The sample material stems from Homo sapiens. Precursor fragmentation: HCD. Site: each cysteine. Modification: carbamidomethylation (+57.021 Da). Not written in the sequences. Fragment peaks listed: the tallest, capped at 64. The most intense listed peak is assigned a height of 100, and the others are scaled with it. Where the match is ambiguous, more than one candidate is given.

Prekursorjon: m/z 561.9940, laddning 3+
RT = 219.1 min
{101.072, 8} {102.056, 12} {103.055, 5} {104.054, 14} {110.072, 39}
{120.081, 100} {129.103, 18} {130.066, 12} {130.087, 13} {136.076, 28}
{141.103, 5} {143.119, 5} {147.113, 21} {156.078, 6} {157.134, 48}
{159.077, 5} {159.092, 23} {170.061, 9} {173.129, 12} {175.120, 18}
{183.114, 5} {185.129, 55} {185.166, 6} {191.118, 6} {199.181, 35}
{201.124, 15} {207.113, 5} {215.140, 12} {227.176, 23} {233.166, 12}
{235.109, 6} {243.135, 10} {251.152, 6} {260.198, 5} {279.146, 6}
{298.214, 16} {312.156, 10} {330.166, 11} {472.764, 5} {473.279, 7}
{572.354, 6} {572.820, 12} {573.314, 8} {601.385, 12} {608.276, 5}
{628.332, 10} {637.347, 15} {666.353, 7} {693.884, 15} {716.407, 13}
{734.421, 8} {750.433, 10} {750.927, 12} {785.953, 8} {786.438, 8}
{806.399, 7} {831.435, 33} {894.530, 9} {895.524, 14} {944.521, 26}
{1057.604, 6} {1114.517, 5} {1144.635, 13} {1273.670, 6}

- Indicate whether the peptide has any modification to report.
  Yes. Modification list: deamidation on Q5.

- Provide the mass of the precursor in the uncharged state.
  1682.960 Da [(m/z − 1.00728) × 3].

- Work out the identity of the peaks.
  y1-H2O 129.103, y1-NH3 130.087, y1 147.113, a2 157.134, b2 185.129, b3 298.214, LQ[Deamidated]S-H2O internal 312.156, LQ[Deamidated]S internal 330.166, y8^2+ 472.764, y10^2+ 572.820, y5 601.385, y11-H2O^2+ 628.332, y11^2+ 637.347, y12^2+ 693.884, y6 716.407, y13^2+ 750.433, y14^2+ 785.953, y7 831.435, y8 944.521, y9 1057.604, y10 1144.635, y11 1273.670

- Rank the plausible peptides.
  {"IALLQ[Deamidated]SLLDDANLRK": "secure, 99%"}

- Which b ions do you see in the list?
  b2 and b3.